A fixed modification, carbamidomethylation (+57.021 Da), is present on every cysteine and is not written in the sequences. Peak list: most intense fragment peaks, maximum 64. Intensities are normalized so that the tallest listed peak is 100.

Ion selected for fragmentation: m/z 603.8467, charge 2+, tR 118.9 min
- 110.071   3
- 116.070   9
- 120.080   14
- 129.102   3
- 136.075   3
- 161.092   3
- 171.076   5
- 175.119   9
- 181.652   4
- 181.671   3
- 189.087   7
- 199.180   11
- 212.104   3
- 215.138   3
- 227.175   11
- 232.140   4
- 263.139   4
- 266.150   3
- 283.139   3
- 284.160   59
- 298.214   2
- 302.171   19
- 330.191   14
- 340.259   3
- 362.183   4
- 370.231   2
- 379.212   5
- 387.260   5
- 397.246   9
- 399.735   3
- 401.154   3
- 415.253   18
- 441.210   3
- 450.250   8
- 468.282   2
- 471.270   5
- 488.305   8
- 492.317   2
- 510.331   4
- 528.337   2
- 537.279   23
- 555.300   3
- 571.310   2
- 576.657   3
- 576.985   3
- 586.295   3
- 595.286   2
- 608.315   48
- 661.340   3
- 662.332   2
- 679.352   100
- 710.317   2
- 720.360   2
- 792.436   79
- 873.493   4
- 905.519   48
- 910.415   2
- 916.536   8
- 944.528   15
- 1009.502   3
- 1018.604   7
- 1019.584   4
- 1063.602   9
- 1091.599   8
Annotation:
175.12: y1
232.14: y2
379.21: y3
450.25: y4
537.28: y5
608.32: y6
679.35: y7
792.44: y8
905.52: y9
1018.60: y10
189.09: b2
302.17: b3
415.25: b4
528.34: b5
362.18: y3-NH3
661.34: y7-H2O
662.33: y7-NH3
171.08: b2-H2O
284.16: b3-H2O
397.25: b4-H2O
510.33: b5-H2O
161.09: a2
387.26: a4
199.18: IL-CO internal
215.14: TI internal
227.18: IL internal
298.21: LLA internal
340.26: ILL internal
120.08: imm(F)
Putative peptide: STILLAASAFGR
P(correct): 99%
Chemical formula: C54H91N15O16 | Calculated mass: 1205.6768 Da | Precursor mass error: +1.7 ppm | Share of listed intensity explained: 77% | Bond coverage: 10 of 11 | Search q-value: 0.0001 | Measured neutral mass: 1205.679 Da | Order not fixed by the main ion series: S1-T2

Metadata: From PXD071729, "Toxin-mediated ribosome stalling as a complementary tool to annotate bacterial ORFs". Organism of origin: Mycobacterium tuberculosis H37Rv. The enzyme used for digestion was trypsin. Spectrometer: Orbitrap Eclipse.